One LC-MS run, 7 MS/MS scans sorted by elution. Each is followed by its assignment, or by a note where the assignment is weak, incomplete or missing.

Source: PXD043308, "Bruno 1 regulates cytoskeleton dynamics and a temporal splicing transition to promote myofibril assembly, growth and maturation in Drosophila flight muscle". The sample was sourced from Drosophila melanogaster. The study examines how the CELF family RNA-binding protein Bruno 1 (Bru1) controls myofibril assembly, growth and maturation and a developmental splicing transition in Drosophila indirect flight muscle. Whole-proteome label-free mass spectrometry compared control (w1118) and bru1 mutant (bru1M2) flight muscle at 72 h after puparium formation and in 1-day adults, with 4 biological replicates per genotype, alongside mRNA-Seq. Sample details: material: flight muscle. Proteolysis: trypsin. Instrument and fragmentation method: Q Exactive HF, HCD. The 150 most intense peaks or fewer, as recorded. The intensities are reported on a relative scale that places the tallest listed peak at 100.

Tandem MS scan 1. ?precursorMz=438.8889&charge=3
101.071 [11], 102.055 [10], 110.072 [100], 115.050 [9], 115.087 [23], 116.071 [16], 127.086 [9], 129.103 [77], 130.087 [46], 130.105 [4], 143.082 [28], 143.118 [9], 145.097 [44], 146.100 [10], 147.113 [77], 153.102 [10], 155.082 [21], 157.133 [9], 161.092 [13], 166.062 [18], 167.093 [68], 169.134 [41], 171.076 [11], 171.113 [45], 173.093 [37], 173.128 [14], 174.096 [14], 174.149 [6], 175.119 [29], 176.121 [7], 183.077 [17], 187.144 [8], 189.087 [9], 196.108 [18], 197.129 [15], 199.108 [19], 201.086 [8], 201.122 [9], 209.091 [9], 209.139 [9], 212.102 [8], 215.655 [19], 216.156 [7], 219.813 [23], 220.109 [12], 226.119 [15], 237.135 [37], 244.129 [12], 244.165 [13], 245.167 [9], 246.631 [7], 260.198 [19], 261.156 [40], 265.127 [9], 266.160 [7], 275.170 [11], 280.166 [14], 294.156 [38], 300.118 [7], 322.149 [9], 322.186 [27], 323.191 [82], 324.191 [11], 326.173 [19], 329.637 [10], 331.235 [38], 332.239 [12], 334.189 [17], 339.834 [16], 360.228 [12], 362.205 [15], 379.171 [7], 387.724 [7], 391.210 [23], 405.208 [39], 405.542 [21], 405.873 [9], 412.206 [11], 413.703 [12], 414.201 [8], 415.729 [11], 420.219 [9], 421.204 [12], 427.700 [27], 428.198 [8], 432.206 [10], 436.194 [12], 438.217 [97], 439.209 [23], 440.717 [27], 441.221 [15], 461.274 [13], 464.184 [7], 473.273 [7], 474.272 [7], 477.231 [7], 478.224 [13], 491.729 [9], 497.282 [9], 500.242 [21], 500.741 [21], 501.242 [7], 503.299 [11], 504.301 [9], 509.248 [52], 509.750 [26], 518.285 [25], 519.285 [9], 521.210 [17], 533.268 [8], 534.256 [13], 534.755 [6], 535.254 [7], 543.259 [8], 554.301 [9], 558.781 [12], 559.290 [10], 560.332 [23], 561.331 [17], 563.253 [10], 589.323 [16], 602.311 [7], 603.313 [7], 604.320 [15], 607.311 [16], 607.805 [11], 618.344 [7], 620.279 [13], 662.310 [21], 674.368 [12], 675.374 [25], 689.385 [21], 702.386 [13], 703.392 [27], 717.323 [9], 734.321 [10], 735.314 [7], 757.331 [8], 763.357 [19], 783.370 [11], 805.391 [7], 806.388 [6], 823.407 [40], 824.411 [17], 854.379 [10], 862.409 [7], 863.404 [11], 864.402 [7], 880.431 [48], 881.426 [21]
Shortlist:
1. TPVHPNDH(cam)VNK (prob. 60%)
2. TPVHPND(cam)HVNK (prob. 10%)
Identified fragments for the leading candidate: 147.11 (y1 +K) | 261.16 (y2 +N) | 360.23 (y3 +V) | 554.30 (y4 +H(cam)) | 783.37 (y6 +ND) | 880.43 (y7 +P) | 440.72 (y7++) | 509.25 (y8++ +H) | 339.83 (y8+++) | 558.78 (y9++ +V) | 607.31 (y10++ +P) | 405.21 (y10+++) | 199.11 (b2 +TP) | 478.22 (b8++) | 129.10 (y1-H2O) | 130.09 (y1-NH3) | 244.13 (y2-NH3) | 862.41 (y7-H2O) | 863.40 (y7-NH3) | 432.21 (y7-NH3++) | 500.24 (y8-H2O++) | 500.74 (y8-NH3++) | 280.17 (b3-H2O) | 171.11 (a2) | 334.19 (PVH internal) | 521.21 (PNDH(cam) internal) | 620.28 (PNDH(cam)V internal) | 734.32 (PNDH(cam)VN internal) | 110.07 (Imm-H) | 130.11 (y1-H2O iso1) | 405.54 (y10+++ iso1) | 405.87 (y10+++ iso2) | 441.22 (y7++ iso1) | 501.24 (y8-NH3++ iso1) | 509.75 (y8++ iso1) | 864.40 (y7-NH3 iso1)

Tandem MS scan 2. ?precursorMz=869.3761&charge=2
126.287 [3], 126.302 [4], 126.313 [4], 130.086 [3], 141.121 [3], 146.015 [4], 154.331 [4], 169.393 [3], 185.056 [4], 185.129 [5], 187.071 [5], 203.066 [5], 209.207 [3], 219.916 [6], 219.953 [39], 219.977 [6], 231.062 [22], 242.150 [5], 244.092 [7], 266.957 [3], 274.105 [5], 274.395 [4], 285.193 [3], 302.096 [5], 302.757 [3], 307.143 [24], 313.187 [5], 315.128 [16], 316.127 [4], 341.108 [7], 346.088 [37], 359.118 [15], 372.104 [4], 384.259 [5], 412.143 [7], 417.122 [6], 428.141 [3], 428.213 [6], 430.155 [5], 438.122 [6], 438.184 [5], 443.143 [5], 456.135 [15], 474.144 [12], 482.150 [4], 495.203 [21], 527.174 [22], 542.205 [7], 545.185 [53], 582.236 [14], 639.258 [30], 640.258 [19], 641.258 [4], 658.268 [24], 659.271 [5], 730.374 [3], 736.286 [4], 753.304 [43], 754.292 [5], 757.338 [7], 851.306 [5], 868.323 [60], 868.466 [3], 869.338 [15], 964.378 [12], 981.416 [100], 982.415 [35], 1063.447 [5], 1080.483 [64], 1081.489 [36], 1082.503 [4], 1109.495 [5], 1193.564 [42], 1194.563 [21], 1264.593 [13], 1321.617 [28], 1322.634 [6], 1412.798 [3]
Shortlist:
1. DDDAGALVIDNGSGMC(cam)K (prob. 99%)
Identified fragments: 307.14 (y2 +C(cam)K) | 438.18 (y3 +M) | 495.20 (y4 +G) | 582.24 (y5 +S) | 639.26 (y6 +G) | 753.30 (y7 +N) | 981.42 (y9 +ID) | 1080.48 (y10 +V) | 1193.56 (y11 +L) | 1264.59 (y12 +A) | 1321.62 (y13 +G) | 231.06 (b2 +DD) | 346.09 (b3 +D) | 417.12 (b4 +A) | 474.14 (b5 +G) | 545.19 (b6 +A) | 658.27 (b7 +L) | 757.34 (b8 +V) | 130.09 (y1-NH3) | 736.29 (y7-NH3) | 851.31 (y8-NH3) | 964.38 (y9-NH3) | 1063.45 (y10-NH3) | 456.14 (b5-H2O) | 527.17 (b6-H2O) | 203.07 (a2) | 185.13 (AL internal) | 187.07 (DA internal) | 242.15 (GAL internal) | 244.09 (DAG internal) | 302.10 (DDA internal) | 313.19 (AGAL internal) | 315.13 (DAGA internal) | 316.13 (NGSG internal) | 359.12 (DDAG internal) | 640.26 (y6 iso1) | 641.26 (y6 iso2) | 659.27 (b7 iso1) | 982.42 (y9 iso1) | 1081.49 (y10 iso1) | 1194.56 (y11 iso1)

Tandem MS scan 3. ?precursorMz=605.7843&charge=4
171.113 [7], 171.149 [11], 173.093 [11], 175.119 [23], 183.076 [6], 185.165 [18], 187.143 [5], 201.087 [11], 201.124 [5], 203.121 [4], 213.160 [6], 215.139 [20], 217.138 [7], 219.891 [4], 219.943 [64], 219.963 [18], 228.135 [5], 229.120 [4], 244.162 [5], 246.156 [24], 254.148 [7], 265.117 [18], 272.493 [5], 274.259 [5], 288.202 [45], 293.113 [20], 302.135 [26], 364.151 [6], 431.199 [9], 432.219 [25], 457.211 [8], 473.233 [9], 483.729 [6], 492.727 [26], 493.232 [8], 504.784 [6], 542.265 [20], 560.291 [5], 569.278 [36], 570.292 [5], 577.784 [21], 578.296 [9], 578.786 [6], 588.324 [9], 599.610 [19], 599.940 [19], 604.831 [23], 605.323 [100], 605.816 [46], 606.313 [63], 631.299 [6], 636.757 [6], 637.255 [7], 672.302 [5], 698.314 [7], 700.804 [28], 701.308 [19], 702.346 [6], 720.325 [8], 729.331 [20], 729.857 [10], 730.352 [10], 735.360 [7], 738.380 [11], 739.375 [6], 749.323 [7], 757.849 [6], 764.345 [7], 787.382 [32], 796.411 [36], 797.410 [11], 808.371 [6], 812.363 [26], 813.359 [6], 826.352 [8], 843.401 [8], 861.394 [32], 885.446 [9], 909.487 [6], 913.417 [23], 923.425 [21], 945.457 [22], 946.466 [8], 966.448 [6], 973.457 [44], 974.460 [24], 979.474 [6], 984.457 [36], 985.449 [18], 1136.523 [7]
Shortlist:
1. MLDRDVGWYEAVATNEHGEAR at M+1 (prob. 99%)
Identified fragments: 175.12 (y1 +R) | 246.16 (y2 +A) | 432.22 (y4 +GE) | 569.28 (y5 +H) | 698.31 (y6 +E) | 812.36 (y7 +N) | 913.42 (y8 +T) | 457.21 (y8++) | 984.46 (y9 +A) | 492.73 (y9++) | 542.27 (y10++ +V) | 577.78 (y11++ +A) | 631.30 (b5) | 787.38 (b7 +VG) | 973.46 (b8 +W) | 1136.52 (b9 +Y) | 861.39 (b15++) | 966.45 (y9-H2O) | 483.73 (y9-H2O++) | 808.37 (y14-NH3++) | 985.45 (b17-H2O++) | 217.14 (a2) | 945.46 (a8) | 171.11 (AV internal) | 173.09 (AT internal) | 183.08 (EA-H2O internal) | 201.09 (EA internal) | 201.12 (LD-CO internal) | 229.12 (LD internal) | 265.12 (YE-CO internal) | 293.11 (YE internal) | 364.15 (YEA internal) | 493.23 (y9++ iso1) | 946.47 (a8 iso1) | 974.46 (b8 iso1)

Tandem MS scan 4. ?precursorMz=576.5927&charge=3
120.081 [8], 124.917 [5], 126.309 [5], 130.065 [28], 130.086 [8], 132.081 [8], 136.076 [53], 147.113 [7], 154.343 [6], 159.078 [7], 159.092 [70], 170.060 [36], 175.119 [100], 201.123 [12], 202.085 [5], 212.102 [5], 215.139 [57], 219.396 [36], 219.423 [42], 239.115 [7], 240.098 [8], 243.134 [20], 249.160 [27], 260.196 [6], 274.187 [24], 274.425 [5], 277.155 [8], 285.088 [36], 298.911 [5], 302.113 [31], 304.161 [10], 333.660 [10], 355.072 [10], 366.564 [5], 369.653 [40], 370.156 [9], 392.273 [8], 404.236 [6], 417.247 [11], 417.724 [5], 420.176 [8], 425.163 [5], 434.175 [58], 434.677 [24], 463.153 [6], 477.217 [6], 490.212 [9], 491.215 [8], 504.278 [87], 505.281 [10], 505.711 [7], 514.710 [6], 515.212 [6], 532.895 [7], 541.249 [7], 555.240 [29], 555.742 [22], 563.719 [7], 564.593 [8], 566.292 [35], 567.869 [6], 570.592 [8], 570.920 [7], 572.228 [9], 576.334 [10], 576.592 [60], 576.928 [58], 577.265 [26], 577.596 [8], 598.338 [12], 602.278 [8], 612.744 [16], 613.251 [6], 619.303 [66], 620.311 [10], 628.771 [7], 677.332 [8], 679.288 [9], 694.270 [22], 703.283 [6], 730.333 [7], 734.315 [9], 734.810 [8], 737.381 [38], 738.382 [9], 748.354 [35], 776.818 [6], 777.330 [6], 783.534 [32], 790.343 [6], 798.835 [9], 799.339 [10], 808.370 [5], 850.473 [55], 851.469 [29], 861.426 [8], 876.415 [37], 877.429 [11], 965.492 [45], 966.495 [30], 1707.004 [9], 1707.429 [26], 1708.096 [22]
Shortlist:
1. LEQTLDELEDSLER, carrying a calcium ion in place of two protons (+37.947 Da) at an undetermined site (prob. 90%)
Identified fragments: 175.12 (y1 +R) | 304.16 (y2 +E) | 417.25 (y3 +L) | 504.28 (y4 +S) | 619.30 (y5 +D) | 748.35 (y6 +E) | 861.43 (y7 +L) | 514.71 (y8++ +E(ca)) | 572.23 (y9++ +D) | 628.77 (y10++ +L) | 679.29 (y11++ +T) | 243.13 (b2 +LE) | 602.28 (y5-NH3) | 730.33 (y6-H2O) | 505.71 (y8-H2O++) | 563.72 (y9-NH3++) | 734.32 (y12-H2O++) | 798.84 (y13-H2O++) | 215.14 (a2) | 570.59 (p-H2O+++) | 576.59 (p+++) | 505.28 (y4 iso1) | 515.21 (y8++ iso1) | 576.93 (p+++ iso1) | 577.27 (p+++ iso2) | 577.60 (p+++ iso3) | 620.31 (y5 iso1) | 799.34 (y13-H2O++ iso1)

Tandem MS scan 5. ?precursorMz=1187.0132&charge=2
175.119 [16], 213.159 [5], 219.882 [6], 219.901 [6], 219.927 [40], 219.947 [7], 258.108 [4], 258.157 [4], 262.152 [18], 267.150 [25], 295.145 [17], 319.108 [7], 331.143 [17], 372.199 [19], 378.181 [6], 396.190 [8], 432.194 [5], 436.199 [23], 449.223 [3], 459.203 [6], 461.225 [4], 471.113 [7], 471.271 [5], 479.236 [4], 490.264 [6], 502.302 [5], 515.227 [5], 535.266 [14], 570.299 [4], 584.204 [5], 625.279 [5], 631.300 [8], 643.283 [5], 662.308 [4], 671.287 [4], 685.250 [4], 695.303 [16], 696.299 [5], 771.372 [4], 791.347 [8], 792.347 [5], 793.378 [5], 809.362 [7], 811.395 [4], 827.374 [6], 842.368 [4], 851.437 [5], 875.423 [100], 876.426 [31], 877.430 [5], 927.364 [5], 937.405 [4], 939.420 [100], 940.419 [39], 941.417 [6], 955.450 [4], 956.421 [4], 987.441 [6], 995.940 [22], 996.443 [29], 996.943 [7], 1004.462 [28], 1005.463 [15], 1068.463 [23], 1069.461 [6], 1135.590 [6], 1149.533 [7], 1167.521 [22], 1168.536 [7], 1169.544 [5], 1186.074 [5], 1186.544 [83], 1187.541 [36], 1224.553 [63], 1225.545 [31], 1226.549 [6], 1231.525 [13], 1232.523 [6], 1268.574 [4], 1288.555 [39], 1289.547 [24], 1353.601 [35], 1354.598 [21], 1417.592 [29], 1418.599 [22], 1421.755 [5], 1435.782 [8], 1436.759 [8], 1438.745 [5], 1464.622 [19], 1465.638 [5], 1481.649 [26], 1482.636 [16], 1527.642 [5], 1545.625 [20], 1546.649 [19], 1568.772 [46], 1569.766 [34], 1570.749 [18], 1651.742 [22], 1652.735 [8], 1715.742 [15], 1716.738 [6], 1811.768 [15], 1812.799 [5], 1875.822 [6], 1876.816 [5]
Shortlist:
1. FFTTC(cam)GLQEGYEPFC(cam)VNM(ox)R at M+1 (prob. 99%)
Identified fragments: 175.12 (y1 +R) | 436.20 (y3 +NM(ox)) | 535.27 (y4 +V) | 695.30 (y5 +C(cam)) | 842.37 (y6 +F) | 939.42 (y7 +P) | 1068.46 (y8 +E) | 1231.53 (y9 +Y) | 1288.56 (y10 +G) | 1417.59 (y11 +E) | 1715.74 (y14 +GLQ) | 295.15 (b2 +FF) | 396.19 (b3 +T) | 827.37 (b7) | 955.45 (b8 +Q) | 258.16 (y2-CH4SO) | 372.20 (y3-CH4SO) | 471.27 (y4-CH4SO) | 631.30 (y5-CH4SO) | 875.42 (y7-CH4SO) | 1004.46 (y8-CH4SO) | 1224.55 (y10-CH4SO) | 1353.60 (y11-CH4SO) | 1481.65 (y12-CH4SO) | 1527.64 (y12-H2O) | 378.18 (b3-H2O) | 479.24 (b4-H2O) | 809.36 (b7-H2O) | 267.15 (a2) | 319.11 (TC(cam)G internal) | 331.14 (C(cam)GL internal) | 432.19 (TC(cam)GL internal) | 459.20 (C(cam)GLQ internal) | 876.43 (y7-CH4SO iso1) | 877.43 (y7-CH4SO iso2) | 940.42 (y7 iso1) | 941.42 (y7 iso2) | 1005.46 (y8-CH4SO iso1) | 1069.46 (y8 iso1) | 1232.52 (y9 iso1) | 1354.60 (y11-CH4SO iso1) | 1418.60 (y11 iso1) | 1716.74 (y14 iso1)

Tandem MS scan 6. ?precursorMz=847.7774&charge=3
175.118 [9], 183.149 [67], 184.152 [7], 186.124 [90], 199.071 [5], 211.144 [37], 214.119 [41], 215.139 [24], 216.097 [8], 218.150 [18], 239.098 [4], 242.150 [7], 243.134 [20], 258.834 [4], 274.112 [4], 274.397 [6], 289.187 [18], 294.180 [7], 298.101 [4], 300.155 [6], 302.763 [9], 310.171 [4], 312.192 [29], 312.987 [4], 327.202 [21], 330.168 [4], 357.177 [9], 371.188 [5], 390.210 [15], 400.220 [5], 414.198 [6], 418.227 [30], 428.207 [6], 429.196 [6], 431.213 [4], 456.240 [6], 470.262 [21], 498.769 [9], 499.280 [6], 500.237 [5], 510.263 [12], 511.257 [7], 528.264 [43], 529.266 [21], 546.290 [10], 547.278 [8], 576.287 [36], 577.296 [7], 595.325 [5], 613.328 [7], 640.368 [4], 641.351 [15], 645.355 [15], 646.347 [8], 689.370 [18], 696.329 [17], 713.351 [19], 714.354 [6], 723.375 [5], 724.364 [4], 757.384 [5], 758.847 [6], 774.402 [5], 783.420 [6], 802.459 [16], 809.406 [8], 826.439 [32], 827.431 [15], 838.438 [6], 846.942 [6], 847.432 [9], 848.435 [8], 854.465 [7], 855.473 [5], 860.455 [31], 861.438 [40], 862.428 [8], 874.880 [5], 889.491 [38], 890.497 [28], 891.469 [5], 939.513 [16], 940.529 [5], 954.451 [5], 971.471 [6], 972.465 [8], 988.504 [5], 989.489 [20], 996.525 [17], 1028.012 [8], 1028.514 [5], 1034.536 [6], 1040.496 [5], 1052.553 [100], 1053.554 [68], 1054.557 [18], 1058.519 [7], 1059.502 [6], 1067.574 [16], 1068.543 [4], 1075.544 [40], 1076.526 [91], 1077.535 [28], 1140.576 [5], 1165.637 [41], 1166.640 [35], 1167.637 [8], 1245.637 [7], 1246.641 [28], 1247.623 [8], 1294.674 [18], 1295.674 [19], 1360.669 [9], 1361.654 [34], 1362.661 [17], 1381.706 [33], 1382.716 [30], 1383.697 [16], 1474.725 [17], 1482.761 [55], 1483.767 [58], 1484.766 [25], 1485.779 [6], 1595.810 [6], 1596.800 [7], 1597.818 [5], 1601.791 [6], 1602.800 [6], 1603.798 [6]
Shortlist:
1. NVLEADALLGAIDGISQSQ(deam)VQEAAK (prob. 90%)
2. NVLEADALLGAIDGISQSQVQ(deam)EAAK (prob. 10%)
Identified fragments for the leading candidate: 218.15 (y2 +AK) | 289.19 (y3 +A) | 418.23 (y4 +E) | 546.29 (y5 +Q) | 645.36 (y6 +V) | 774.40 (y7 +Q(deam)) | 861.44 (y8 +S) | 431.21 (y8++) | 989.49 (y9 +Q) | 1076.53 (y10 +S) | 1246.64 (y12 +GI) | 1361.65 (y13 +D) | 1474.73 (y14 +I) | 214.12 (b2 +NV) | 327.20 (b3 +L) | 456.24 (b4 +E) | 713.35 (b7 +ADA) | 826.44 (b8 +L) | 939.51 (b9 +L) | 996.53 (b10 +G) | 1067.57 (b11 +A) | 1295.67 (b13 +ID) | 400.22 (y4-H2O) | 757.38 (y7-NH3) | 971.47 (y9-H2O) | 972.47 (y9-NH3) | 1058.52 (y10-H2O) | 1059.50 (y10-NH3) | 1034.54 (y21-H2O++) | 310.17 (b3-NH3) | 510.26 (b5-NH3) | 696.33 (b7-NH3) | 809.41 (b8-NH3) | 186.12 (a2) | 242.15 (LGA internal) | 300.16 (DAL internal) | 357.18 (Q(deam)VQ internal) | 429.20 (LEAD internal) | 714.35 (b7 iso1) | 1077.54 (y10 iso1) | 1362.66 (y13 iso1)

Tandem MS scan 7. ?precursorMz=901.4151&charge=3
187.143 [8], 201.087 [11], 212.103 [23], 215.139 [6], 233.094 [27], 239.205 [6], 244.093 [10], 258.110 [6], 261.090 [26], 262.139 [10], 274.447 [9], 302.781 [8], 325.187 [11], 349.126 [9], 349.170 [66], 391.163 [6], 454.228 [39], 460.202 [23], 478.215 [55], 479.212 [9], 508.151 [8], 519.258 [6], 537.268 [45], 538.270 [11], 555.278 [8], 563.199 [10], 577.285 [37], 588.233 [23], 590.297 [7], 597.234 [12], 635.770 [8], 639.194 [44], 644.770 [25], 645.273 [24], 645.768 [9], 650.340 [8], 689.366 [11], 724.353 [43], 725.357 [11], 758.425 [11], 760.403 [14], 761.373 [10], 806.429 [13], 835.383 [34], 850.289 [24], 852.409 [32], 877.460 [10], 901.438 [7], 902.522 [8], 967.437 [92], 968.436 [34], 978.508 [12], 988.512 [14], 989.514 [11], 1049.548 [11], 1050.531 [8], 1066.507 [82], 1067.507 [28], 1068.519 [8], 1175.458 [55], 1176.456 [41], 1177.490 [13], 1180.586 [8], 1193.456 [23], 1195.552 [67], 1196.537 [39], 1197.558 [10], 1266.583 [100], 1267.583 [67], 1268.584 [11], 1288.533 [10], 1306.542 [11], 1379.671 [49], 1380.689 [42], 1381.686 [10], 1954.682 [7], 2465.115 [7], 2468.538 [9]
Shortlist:
1. MESC(cam)M(ox)PNLETILAEVDQFVESDK at M+1 (prob. 75%)
2. MESC(cam)MP(ox)NLETILAEVDQFVESDK at M+1 (prob. 15%)
Identified fragments for the leading candidate: 262.14 (y2 +DK) | 349.17 (y3 +S) | 478.22 (y4 +E) | 577.29 (y5 +V) | 724.35 (y6 +F) | 852.41 (y7 +Q) | 967.44 (y8 +D) | 1066.51 (y9 +V) | 1195.55 (y10 +E) | 1266.58 (y11 +A) | 1379.67 (y12 +L) | 261.09 (b2 +ME) | 508.15 (b4 +SC(cam)) | 460.20 (y4-H2O) | 835.38 (y7-NH3) | 233.09 (a2) | 187.14 (TI-CO internal) | 201.09 (AE internal) | 212.10 (PN internal) | 215.14 (TI internal) | 244.09 (DQ internal) | 325.19 (PNL internal) | 391.16 (DQF internal) | 454.23 (PNLE internal) | 555.28 (PNLET internal) | 725.36 (y6 iso1) | 968.44 (y8 iso1) | 1067.51 (y9 iso1) | 1068.52 (y9 iso2) | 1267.58 (y11 iso1) | 1268.58 (y11 iso2)